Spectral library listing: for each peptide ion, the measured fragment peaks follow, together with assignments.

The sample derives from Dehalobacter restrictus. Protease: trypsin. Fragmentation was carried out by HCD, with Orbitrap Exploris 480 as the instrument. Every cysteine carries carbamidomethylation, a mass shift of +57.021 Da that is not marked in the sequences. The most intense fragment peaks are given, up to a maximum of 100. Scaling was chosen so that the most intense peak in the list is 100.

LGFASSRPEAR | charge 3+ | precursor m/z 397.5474
110.0712 1
112.0868 2 imm. R-NH3
115.0866 2
120.0807 35 imm. F
129.1023 2
131.0814 1 internal-AS-CO
143.1178 5 a2
158.0923 2 y1-NH3
159.0763 1 internal-AS
171.1127 6 b2
175.1189 10 y1
177.1021 11 internal-GF-CO
191.1179 4 internal-FA-CO
205.0974 7 internal-GF
219.1132 3 internal-FA
227.1145 1
229.1296 2 y2-NH3
246.1564 25 y2
276.1353 3 internal-GFA
358.1964 3 y6^2+
393.2003 1 y7-NH3^2+
401.7120 15 y7^2+
428.2229 3 y8-H2O^2+
437.2302 31 y8^2+
455.2252 2 y4-NH3
472.2511 12 y4
501.7599 1 y9-H2O^2+
502.2539 1 y9-NH3^2+
510.7643 31 y9^2+
521.7593 1
530.2708 4 y10-H2O^2+
530.7683 4 y10-H2O^2+ isotope
539.2751 100 y10^2+
557.2671 1
606.2997 3
611.3250 2 y5-NH3
628.3041 3
655.3525 1
698.3580 5 y6-NH3
742.3835 2
747.3809 1
767.3832 1
775.3721 3
785.3894 11 y7-NH3
804.3994 3
813.4194 2
832.3942 10
856.4274 8 y8-NH3
875.4392 2
903.4347 3
921.4445 2
Certainty: very strong

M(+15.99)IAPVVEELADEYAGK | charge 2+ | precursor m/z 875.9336
110.0712 2
120.0807 21
124.1118 2
129.1022 5 y1-H2O
130.0320 3
130.0862 3 y1-NH3
136.0756 8 imm. Y
141.1021 8 internal-AP-CO
147.1127 5 y1
157.7484 2
169.0973 6 internal-AP
169.1335 33
173.1284 4
175.1190 4
187.1443 2
191.1178 4
197.1285 31 b2-CH4SO
200.1393 2
201.1235 7 internal-VE-CO
204.1345 8 y2
215.1393 3
218.1502 3
219.1132 5
229.1181 2 internal-VE
233.1321 66 a2
240.1346 13
240.1704 3
250.1553 7
259.0933 4 internal-EE
261.1271 83 b2
268.1660 35 b3-CH4SO
275.1718 10 y3
288.2036 5
296.1972 8 internal-PVV
300.1916 2
304.1677 2 a3
314.1536 7 b3-H2O
318.1812 5
332.1638 100 b3
339.2393 3
358.1611 3 internal-VEE
365.2185 3 b4-CH4SO
367.2334 3 internal-APVV
372.1778 2 internal-EEL
425.2394 9 internal-PVVE
438.2348 12 y4
471.2464 2 internal-VEEL
496.2782 2
500.2891 3 a5
528.2855 3 b5
540.2287 2
549.2668 3 y5-H2O
554.2820 12 internal-PVVEE
558.2382 2
567.2770 12 y5
625.3187 3
627.3578 2 b6
667.3661 9 internal-PVVEEL
682.3035 15 y6
710.3484 8 y13^2+
738.4035 8
746.3751 2
753.3405 20 y7
764.9231 2
786.3494 2
807.4109 2
817.4047 2
850.3435 2
853.4293 10
858.5209 2
866.4240 15 y8
906.5341 3
907.0327 6
916.4770 2
924.4647 2
977.4580 2 y9-H2O
982.4724 12
995.4675 16 y9
1009.4907 3
1017.0736 5
1031.4996 3
1053.5126 3
1073.6191 2
1106.5013 4 y10-H2O
1124.5099 26 y10
1132.5493 7
1145.5326 5
1216.5762 4
1223.5792 34 y11
1231.6185 3
1232.6259 3
1242.7078 2
1243.7163 2
1322.6448 7 y12
1332.6630 5
1333.6674 7
1401.6836 3 y13-H2O
1419.6998 67 y13
1490.7356 14 y14
1528.8358 2
Certainty: very strong